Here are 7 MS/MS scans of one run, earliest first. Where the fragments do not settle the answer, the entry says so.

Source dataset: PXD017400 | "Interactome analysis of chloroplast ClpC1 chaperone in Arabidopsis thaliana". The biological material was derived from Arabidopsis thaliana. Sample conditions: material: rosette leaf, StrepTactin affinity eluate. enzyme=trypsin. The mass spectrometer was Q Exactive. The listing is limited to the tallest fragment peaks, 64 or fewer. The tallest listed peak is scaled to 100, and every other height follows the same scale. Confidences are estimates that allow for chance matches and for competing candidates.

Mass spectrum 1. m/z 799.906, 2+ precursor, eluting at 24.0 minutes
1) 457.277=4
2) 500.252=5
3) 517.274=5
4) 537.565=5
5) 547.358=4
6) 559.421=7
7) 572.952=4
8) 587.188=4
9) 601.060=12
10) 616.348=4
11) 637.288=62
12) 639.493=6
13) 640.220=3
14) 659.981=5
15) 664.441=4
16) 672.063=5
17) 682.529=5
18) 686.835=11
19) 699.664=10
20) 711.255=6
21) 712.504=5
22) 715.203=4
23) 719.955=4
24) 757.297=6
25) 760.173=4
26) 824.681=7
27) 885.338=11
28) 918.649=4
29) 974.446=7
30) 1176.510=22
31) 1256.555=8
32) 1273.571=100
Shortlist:
1. LLVPSDGDDAVQQNK (prob. 90%)
Modified residues: none; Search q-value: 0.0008
Peak assignments:
| m/z | ion |
|---|---|
| 517.27 | y(4)+ |
| 616.35 | y(5)+ |
| 974.45 | y(9)+ |
| 1176.51 | y(11)+ |
| 1273.57 | y(12)+ |
| 637.29 | y(12)++ |
| 500.25 | y(4)-NH3+ |
| 1256.56 | y(12)-NH3+ |

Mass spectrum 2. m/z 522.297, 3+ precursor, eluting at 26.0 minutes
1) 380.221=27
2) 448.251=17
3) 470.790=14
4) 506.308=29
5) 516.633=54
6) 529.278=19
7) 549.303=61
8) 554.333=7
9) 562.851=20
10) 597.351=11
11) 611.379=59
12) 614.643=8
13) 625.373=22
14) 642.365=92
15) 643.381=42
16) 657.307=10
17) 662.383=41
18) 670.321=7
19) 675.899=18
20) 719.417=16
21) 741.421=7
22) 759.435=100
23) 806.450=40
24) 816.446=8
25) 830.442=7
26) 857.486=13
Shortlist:
1. KTGGISVYPLTSSVR (prob. 90%)
Modified residues: none; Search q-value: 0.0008
Peak assignments:
| m/z | ion |
|---|---|
| 448.25 | y(4)+ |
| 549.30 | y(5)+ |
| 662.38 | y(6)+ |
| 759.44 | y(7)+ |
| 380.22 | y(7)++ |
| 643.38 | b(7)+ |
| 806.45 | b(8)+ |
| 741.42 | y(7)-H2O+ |
| 625.37 | b(7)-H2O+ |

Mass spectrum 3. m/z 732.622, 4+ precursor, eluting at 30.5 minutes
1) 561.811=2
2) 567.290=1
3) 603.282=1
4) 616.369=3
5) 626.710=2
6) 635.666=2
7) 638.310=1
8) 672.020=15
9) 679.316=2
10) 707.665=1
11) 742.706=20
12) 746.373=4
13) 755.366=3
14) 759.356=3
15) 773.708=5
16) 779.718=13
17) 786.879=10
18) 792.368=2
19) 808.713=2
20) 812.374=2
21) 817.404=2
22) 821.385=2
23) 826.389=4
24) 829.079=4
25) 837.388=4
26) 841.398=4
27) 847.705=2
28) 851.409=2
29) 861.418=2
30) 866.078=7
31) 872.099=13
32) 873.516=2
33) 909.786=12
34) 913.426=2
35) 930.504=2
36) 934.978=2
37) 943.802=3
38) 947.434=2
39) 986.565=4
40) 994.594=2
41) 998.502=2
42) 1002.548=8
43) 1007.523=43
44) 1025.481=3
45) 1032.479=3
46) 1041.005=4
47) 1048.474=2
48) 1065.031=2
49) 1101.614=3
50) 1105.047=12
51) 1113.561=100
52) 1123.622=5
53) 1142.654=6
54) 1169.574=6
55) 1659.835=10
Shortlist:
1. VTIEMQPDPEKATQEEVEEKNILEK (prob. 90%)
Modified residues: none; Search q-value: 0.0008
Peak assignments:
| m/z | ion |
|---|---|
| 616.37 | y(5)+ |
| 873.52 | y(7)+ |
| 1002.55 | y(8)+ |
| 1101.61 | y(9)+ |
| 1659.84 | y(14)+ |
| 1007.52 | y(17)++ |
| 672.02 | y(17)+++ |
| 1065.03 | y(18)++ |
| 1113.56 | y(19)++ |
| 742.71 | y(19)+++ |
| 829.08 | y(21)+++ |
| 872.10 | y(22)+++ |
| 909.79 | y(23)+++ |
| 998.50 | y(17)-H2O++ |
| 1105.05 | y(19)-NH3++ |

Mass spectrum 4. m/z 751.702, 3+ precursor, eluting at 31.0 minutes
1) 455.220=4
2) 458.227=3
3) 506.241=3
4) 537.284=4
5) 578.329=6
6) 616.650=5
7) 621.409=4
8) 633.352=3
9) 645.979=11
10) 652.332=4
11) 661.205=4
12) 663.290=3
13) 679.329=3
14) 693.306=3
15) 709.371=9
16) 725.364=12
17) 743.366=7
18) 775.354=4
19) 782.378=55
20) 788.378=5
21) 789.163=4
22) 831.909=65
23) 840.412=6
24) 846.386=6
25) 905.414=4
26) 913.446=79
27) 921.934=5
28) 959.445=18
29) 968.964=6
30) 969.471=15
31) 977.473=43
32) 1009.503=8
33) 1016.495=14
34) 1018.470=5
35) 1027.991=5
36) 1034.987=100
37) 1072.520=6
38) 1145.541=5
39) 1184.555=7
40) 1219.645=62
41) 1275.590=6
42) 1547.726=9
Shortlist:
1. ALDQYVNFTEQREELQNR (prob. 90%)
Modified residues: none; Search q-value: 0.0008
Peak assignments:
| m/z | ion |
|---|---|
| 725.36 | y(11)++ |
| 782.38 | y(12)++ |
| 831.91 | y(13)++ |
| 913.45 | y(14)++ |
| 977.47 | y(15)++ |
| 1034.99 | y(16)++ |
| 1184.56 | y(9)-NH3+ |
| 968.96 | y(15)-NH3++ |

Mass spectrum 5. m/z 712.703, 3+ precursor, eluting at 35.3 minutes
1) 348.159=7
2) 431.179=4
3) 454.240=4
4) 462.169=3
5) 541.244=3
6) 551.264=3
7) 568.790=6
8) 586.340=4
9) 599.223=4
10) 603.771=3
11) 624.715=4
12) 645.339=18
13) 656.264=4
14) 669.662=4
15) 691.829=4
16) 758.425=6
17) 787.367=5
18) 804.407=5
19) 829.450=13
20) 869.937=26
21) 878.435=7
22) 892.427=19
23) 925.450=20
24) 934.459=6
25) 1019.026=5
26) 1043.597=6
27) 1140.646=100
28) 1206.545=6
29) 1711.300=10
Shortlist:
1. VAVQMNDTHPTLAIPELMR (prob. 90%)
Modified residues: none; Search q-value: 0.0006
Peak assignments:
| m/z | ion |
|---|---|
| 645.34 | y(5)+ |
| 758.43 | y(6)+ |
| 829.45 | y(7)+ |
| 1043.60 | y(9)+ |
| 1140.65 | y(10)+ |
| 804.41 | y(14)++ |
| 869.94 | y(15)++ |
| 1019.03 | y(18)++ |
| 925.45 | y(16)-NH3++ |
| 462.17 | internal MNDT |

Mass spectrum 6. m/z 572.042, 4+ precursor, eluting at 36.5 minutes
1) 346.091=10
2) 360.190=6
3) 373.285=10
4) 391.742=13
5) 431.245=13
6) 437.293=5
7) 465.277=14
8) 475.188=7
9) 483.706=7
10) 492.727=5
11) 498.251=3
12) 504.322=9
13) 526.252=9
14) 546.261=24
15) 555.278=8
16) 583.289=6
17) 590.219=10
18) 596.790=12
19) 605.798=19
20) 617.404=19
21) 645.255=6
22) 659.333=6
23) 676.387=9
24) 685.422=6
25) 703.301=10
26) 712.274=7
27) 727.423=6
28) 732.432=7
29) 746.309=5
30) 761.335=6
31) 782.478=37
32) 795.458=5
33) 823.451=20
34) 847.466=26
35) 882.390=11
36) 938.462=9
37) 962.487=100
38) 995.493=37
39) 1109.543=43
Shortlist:
1. VEESSMPVLHTLDIRDC[Carbamidomethyl]RK (prob. 60%)
2. something else (prob. 40%)
Peak assignments:
| m/z | ion |
|---|---|
| 847.47 | y(6)+ |
| 962.49 | y(7)+ |
| 1109.54 | b(10)+ |
| 555.28 | b(10)++ |
| 605.80 | b(11)++ |
| 596.79 | b(11)-H2O++ |

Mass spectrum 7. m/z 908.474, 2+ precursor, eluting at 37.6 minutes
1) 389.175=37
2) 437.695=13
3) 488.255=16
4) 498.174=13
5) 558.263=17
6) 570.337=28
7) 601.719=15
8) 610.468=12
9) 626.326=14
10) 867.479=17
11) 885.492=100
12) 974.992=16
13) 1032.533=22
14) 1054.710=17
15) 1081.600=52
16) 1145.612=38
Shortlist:
1. SNINEILM[Oxidation]PAFPGQLR (prob. 90%)
Modified residues: oxidation on M8; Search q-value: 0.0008
Peak assignments:
| m/z | ion |
|---|---|
| 570.34 | y(5)+ |
| 885.49 | y(8)+ |
| 1032.53 | y(9)+ |
| 1145.61 | y(10)+ |
| 558.26 | b(5)+ |